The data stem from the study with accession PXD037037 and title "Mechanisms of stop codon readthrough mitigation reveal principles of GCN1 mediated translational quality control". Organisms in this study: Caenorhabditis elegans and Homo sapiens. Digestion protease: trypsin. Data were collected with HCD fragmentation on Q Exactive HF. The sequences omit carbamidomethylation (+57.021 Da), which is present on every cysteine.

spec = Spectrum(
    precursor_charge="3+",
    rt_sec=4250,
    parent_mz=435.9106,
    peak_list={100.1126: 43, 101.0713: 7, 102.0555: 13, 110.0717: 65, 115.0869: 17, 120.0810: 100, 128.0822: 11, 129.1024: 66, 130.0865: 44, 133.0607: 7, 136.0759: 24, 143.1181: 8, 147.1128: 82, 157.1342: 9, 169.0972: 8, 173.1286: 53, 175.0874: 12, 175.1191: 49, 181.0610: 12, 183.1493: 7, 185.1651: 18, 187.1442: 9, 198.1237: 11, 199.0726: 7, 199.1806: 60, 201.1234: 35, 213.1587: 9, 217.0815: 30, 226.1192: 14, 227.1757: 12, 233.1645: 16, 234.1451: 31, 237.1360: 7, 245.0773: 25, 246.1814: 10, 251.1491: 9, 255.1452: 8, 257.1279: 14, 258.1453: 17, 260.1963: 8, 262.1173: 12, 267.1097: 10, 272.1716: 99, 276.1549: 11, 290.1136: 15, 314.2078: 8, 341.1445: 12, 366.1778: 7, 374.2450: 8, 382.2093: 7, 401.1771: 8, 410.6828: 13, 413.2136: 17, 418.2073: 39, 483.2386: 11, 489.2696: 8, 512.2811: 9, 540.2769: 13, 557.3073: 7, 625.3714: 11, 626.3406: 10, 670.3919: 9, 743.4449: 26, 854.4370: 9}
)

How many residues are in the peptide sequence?
It has 11 residues.

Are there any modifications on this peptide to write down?
Nope.

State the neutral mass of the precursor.
The m/z less the proton mass (1.00728), all multiplied by 3, is 1304.710 Da.

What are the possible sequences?
#1 ILPQDLHDNLK - confident, 99%

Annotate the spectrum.
147.1128 y1; 260.1963 y2; 374.2450 y3; 489.2696 y4; 854.4370 y7; 540.2769 y9++; 227.1757 b2; 129.1024 y1-H2O; 130.0865 y1-NH3; 483.2386 y8-NH3++; 199.1806 a2; 341.1445 int PQD; 366.1778 int DLH; 101.0713 imm. Q; 110.0717 imm. H

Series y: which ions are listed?
y1, y2, y3, y4, y7 and y9.

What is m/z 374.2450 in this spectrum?
For m/z 374.2450, the assignment is y3: the last 3 residues (NLK), charge 1+.